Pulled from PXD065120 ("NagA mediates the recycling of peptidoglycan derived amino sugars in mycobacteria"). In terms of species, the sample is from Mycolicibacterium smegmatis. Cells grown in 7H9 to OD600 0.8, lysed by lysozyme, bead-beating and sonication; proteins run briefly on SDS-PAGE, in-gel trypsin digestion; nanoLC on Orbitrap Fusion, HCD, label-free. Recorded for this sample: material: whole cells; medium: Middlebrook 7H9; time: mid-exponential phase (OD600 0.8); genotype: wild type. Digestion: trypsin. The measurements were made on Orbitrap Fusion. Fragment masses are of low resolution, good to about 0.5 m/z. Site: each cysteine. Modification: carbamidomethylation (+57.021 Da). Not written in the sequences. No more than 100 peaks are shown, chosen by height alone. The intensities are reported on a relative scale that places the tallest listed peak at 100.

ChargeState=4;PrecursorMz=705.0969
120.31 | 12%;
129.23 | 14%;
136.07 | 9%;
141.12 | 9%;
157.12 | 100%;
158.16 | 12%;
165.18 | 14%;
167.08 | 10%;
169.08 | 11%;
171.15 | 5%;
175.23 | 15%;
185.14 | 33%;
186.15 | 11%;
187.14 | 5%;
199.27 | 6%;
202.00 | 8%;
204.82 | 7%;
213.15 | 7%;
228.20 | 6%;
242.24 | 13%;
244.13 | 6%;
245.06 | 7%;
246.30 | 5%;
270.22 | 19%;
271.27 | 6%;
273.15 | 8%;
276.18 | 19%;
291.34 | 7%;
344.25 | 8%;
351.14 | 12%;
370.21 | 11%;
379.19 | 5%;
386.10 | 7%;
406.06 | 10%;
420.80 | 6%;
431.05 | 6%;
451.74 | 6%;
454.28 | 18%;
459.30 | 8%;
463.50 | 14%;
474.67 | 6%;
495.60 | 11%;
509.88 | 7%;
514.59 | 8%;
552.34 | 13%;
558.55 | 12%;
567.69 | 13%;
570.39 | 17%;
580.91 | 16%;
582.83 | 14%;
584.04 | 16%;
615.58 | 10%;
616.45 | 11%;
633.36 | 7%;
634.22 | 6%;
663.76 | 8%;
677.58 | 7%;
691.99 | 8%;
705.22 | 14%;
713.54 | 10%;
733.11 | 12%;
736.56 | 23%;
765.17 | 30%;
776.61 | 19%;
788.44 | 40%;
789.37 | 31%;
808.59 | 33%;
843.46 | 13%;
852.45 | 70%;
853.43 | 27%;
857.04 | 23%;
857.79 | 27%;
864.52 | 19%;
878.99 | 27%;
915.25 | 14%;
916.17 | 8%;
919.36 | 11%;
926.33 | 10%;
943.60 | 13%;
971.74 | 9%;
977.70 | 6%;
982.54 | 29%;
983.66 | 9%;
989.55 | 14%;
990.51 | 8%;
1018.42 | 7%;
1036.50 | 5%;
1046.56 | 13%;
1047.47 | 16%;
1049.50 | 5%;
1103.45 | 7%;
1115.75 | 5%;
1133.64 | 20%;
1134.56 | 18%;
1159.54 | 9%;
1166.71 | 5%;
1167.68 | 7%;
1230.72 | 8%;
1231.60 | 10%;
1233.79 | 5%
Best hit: ALGM(ox)DEDKLNVSGGAIALGHPFGM(ox)TGAR (near certain)
Precursor mass error: -0.0 ppm
Backbone bonds with an ion: 14 of 27
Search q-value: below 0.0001
From protein: Beta-ketoadipyl CoA thiolase (MSMEG_5273, A0R2Y1)
Species: Mycolicibacterium smegmatis
Neutral mass: 2816.358 Da
Peak identities:
y1 175.23
y5^2+ 276.18
y8 852.45
y10 1046.56
y11 1159.54
y12 1230.72
y15^2+ 736.56
y16^2+ 765.17
y17^2+ 808.59
y20^2+ 971.74
b2 185.14
b3 242.24
b6 633.36
b10 1103.45
b10^2+ 552.34
y2-H2O 228.20
b2-H2O 167.08
a2 or y1-H2O 157.12
b9^2+ or y9^2+ 495.60
y19^2+ or b19^2+ 915.25
y9 or b9 989.55
F immonium 120.31
y8 13C 853.43